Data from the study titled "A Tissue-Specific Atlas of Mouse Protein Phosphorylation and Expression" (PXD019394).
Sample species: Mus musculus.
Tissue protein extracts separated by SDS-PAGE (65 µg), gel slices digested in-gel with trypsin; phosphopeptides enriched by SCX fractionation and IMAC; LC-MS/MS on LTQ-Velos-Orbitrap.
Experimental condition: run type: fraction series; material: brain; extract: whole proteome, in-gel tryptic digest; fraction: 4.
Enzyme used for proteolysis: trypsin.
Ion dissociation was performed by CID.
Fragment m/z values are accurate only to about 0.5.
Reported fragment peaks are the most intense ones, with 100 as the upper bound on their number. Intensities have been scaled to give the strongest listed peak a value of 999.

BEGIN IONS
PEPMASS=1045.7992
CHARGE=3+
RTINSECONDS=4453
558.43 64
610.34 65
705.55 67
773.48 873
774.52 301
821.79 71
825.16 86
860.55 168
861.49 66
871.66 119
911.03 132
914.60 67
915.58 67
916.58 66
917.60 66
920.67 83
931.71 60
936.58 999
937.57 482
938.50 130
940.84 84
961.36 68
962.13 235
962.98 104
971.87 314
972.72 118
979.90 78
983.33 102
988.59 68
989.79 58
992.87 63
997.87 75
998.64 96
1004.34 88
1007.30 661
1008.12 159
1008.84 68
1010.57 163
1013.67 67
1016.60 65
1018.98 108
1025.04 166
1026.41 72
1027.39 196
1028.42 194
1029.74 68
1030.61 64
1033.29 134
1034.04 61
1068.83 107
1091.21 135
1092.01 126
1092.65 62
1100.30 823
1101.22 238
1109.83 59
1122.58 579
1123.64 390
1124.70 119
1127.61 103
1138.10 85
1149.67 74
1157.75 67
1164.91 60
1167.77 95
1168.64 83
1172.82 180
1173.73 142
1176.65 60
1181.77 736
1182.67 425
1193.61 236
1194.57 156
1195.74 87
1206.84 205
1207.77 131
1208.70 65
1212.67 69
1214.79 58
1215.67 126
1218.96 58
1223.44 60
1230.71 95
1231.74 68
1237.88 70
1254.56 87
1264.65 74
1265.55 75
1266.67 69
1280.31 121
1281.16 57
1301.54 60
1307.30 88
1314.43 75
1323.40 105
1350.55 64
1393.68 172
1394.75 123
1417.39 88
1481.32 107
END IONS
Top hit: KDVSGAM[+15.9949]PDSYSPQYVEAAWYPWWER via the M+1 peak 40%; else KDVSGAM[+15.9949]PDSYSPQ[+0.9840]YVEAAWYPWWER 40%; else something unlisted 20%
The 1 Da shift has two readings: isotope or deamidation.
Precursor neutral mass: 3134.376 Da (M+1 peak)
Fragment annotation (best match): b6 = 558.43, y5 = 773.48, y5 isotope = 774.52, b16^2+ = 871.66, y6 = 936.58, y6 isotope = 937.57, b18^2+ = 971.87, b10 = 1004.34, b19^2+ = 1007.30, b20-18^2+ = 1091.21, b20^2+ = 1100.30, y7 = 1122.58, y7 isotope = 1123.64, b21^2+ = 1181.77, y8 = 1193.61, y8 isotope = 1194.57, y19^2+ = 1215.67, b12 = 1254.56, y9 = 1264.65, y20-18^2+ = 1280.31, b23^2+ = 1323.40, y10 = 1393.68, y10 isotope = 1394.75